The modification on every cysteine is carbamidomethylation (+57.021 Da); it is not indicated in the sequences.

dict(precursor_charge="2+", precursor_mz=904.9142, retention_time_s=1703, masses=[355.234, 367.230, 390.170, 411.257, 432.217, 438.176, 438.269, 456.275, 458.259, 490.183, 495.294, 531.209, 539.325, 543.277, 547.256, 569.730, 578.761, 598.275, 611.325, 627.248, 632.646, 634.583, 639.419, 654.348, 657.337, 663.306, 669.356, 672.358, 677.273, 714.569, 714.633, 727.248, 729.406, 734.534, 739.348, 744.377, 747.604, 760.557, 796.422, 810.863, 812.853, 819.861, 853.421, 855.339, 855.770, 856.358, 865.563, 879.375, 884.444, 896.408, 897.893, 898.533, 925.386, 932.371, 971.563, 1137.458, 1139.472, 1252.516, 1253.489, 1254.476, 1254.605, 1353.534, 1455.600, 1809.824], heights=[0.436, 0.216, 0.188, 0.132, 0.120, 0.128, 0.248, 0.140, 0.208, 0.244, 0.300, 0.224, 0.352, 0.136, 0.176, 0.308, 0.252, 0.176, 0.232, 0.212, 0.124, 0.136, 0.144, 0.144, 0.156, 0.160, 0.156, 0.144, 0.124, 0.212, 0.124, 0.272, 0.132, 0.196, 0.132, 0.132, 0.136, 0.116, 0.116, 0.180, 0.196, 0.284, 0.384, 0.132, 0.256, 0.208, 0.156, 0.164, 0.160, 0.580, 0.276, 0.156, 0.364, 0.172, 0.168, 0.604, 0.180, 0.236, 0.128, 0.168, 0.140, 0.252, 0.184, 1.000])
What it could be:
1. AVIATTDPDACFDGAER | 0.80
Measured neutral mass: 1807.814 Da
Ions assigned: {"b4+": 355.234, "y4+": 432.217, "b5-H2O+": 438.269, "b5+": 456.275, "b6-H2O+": 539.325, "y5+": 547.256, "b7-H2O+": 654.348, "b7+": 672.358, "y12++": 677.273, "y15-H2O++": 810.863, "y15++": 819.861, "b9+": 884.444, "p-NH3++": 896.408, "y8+": 925.386, "y10+": 1137.458, "y12+": 1353.534}

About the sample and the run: In terms of species, the sample is from Caulobacter vibrioides NA1000. Sample conditions: strain: NA1000; medium: PYE. The sample was digested using trypsin. Instrument of acquisition: timsTOF Pro.